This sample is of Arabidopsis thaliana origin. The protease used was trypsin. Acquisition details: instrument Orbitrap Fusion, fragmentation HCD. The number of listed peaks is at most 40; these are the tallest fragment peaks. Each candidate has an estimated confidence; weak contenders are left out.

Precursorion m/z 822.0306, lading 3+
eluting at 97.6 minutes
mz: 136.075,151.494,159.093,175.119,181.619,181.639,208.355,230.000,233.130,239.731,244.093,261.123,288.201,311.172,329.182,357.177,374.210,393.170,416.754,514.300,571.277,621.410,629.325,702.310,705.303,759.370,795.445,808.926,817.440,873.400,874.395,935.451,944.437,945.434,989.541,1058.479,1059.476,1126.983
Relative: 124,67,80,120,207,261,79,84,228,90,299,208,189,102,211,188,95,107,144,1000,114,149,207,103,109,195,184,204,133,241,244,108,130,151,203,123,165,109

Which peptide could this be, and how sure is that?
ADGLVDMPYISDENADEDPEIR (0.99)

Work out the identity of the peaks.
y1+ at 175.119, y2+ at 288.201, y4+ at 514.300, y5+ at 629.325, y7+ at 873.400, y8+ at 944.437, y9+ at 1058.479, b3+ at 244.093, b4+ at 357.177, b6+ at 571.277, b7+ at 702.310, a4+ at 329.182, int(PY-CO) at 233.130, int(PY) at 261.123, int(PYI) at 374.210, imm(Y) at 136.075, y8+ M+1 at 945.434

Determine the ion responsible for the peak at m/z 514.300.
m/z 514.300 is y4+: the last 4 residues (PEIR), charge 1+.